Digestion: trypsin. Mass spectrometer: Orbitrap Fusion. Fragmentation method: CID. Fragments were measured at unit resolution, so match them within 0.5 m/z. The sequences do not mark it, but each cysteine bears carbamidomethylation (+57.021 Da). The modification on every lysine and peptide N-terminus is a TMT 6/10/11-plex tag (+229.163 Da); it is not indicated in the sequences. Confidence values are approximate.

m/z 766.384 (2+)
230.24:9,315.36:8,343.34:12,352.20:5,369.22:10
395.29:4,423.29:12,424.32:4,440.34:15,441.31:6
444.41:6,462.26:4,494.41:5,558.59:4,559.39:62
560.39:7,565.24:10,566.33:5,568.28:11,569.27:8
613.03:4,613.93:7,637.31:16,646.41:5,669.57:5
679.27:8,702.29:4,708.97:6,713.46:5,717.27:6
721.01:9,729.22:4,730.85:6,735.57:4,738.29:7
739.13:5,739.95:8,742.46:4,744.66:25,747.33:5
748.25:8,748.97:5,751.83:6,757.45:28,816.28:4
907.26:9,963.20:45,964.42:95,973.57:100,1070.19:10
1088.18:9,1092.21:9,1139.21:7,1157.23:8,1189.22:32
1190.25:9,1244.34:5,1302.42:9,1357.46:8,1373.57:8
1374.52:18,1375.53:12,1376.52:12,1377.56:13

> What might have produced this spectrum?
  ITDSTCYSLSR (0.99)

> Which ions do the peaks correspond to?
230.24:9 [?],315.36:8 [?],343.34:12 [b1+],352.20:5 [?],369.22:10 [?]
395.29:4 [?],423.29:12 [?],424.32:4 [?],440.34:15 [?],441.31:6 [?]
444.41:6 [?],462.26:4 [y4+],494.41:5 [?],558.59:4 [?],559.39:62 [b3+]
560.39:7 [b3+ 13C],565.24:10 [?],566.33:5 [?],568.28:11 [?],569.27:8 [?]
613.03:4 [?],613.93:7 [?],637.31:16 [?],646.41:5 [?],669.57:5 [?]
679.27:8 [?],702.29:4 [?],708.97:6 [?],713.46:5 [?],717.27:6 [?]
721.01:9 [?],729.22:4 [b5-H2O+],730.85:6 [?],735.57:4 [?],738.29:7 [?]
739.13:5 [?],739.95:8 [?],742.46:4 [?],744.66:25 [?],747.33:5 [b5+]
748.25:8 [?],748.97:5 [?],751.83:6 [?],757.45:28 [precursor-H2O++],816.28:4 [?]
907.26:9 [b6+],963.20:45 [?],964.42:95 [?],973.57:100 [y8+],1070.19:10 [b7+ or y9-H2O+]
1088.18:9 [y9+],1092.21:9 [?],1139.21:7 [?],1157.23:8 [b8+],1189.22:32 [y10+]
1190.25:9 [y10+ 13C],1244.34:5 [?],1302.42:9 [?],1357.46:8 [b10+],1373.57:8 [?]
1374.52:18 [?],1375.53:12 [?],1376.52:12 [?],1377.56:13 [?]